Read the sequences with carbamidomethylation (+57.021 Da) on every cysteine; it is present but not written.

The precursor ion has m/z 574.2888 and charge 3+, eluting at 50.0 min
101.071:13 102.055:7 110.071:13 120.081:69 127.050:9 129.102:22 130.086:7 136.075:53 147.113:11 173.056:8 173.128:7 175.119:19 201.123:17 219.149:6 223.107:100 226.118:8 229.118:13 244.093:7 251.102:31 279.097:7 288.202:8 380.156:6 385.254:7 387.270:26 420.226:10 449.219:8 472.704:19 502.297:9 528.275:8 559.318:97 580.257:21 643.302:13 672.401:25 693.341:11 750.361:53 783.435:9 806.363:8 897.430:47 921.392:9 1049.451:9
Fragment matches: 175.119 y1 +R | 288.202 y2 +L | 387.270 y3 +V | 502.297 y4 +D | 559.318 y5 +G | 672.401 y6 +I | 173.056 b2 +GD | 528.275 b5 +NKI | 643.302 b6 +D | 806.363 b7 +Y | 921.392 b8 +D | 1049.451 b9 +Q | 783.435 y7-NH3 | 101.071 immonium Q | 136.075 immonium Y
Likeliest peptide: GDNKIDYDQIGDVLR
Conf.: 0.99
Error: +1.0 ppm | Matched intensity: 38% | Protein match: Myosin-2 essential light chain-like (LOC116297489, A0A6P8I212) | Position in protein: 23-37 | Measured neutral mass: 1719.845 Da | Stretches of unproven order: G1-D2, N3-I5

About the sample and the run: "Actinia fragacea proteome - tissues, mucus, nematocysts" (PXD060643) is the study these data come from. Source species: Actinia fragacea. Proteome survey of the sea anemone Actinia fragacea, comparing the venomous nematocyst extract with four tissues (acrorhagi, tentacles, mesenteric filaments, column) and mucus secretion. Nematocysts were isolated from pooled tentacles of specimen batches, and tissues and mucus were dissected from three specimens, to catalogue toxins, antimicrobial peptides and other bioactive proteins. Peptides were produced with trypsin as the protease. Instrument | Q Exactive HF.